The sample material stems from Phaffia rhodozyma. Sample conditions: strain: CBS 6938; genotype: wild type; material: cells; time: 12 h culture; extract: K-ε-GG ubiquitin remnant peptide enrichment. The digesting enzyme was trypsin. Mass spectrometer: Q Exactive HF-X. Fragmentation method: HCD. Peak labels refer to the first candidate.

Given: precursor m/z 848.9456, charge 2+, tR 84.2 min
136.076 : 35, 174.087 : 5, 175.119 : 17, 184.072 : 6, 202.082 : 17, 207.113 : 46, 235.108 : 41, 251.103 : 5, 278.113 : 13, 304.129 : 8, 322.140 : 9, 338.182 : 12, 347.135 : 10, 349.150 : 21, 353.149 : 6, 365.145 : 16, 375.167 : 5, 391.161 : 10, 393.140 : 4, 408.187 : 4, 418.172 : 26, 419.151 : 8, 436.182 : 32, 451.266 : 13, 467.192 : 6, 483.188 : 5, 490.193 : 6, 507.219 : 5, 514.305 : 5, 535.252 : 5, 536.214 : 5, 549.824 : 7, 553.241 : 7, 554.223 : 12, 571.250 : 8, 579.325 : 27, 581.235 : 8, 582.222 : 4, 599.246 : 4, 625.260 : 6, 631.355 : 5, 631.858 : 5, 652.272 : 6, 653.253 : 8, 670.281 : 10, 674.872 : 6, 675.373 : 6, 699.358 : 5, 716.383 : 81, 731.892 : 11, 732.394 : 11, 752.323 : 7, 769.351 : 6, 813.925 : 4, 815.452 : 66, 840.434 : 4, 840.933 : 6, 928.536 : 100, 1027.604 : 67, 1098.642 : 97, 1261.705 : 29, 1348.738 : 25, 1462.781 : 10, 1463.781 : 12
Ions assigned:
175.119  y1 +R
338.182  y2 +Y
451.266  y3 +L
579.325  y4 +Q
716.383  y5 +H
815.452  y6 +V
928.536  y7 +L
1027.604  y8 +V
514.305  y8^2
1098.642  y9 +A
549.824  y9^2
1261.705  y10 +Y
631.355  y10^2
1348.738  y11 +S
674.872  y11^2
1462.781  y12 +N
731.892  y12^2
235.108  b2 +AY
349.150  b3 +N
436.182  b4 +S
599.246  b5 +Y
670.281  b6 +A
769.351  b7 +V
699.358  y5-NH3
418.172  b4-H2O
419.151  b4-NH3
581.235  b5-H2O
582.222  b5-NH3
652.272  b6-H2O
653.253  b6-NH3
752.323  b7-NH3
207.113  a2
408.187  a4
571.250  a5
840.434  precursor-NH3^2
174.087  int NS-CO
184.072  int NS-H2O
202.082  int NS
251.103  int SY
278.113  int YN
304.129  int SYA-H2O
322.140  int SYA
347.135  int YNS-H2O
365.145  int YNS
136.076  imm(Y)
631.858  y10^2 iso1
675.373  y11^2 iso1
732.394  y12^2 iso1
840.933  precursor-NH3^2 iso1
1463.781  y12 iso1
Assignment: AYNSYAVLVHQLYR (99%)
Formula: C79H117N21O21; Monoisotopic mass: 1695.8733 Da; Error: +2.0 ppm; Matched intensity: 92%; Protein's organism: Phaffia rhodozyma; Order not fixed by the main ion series: A1-Y2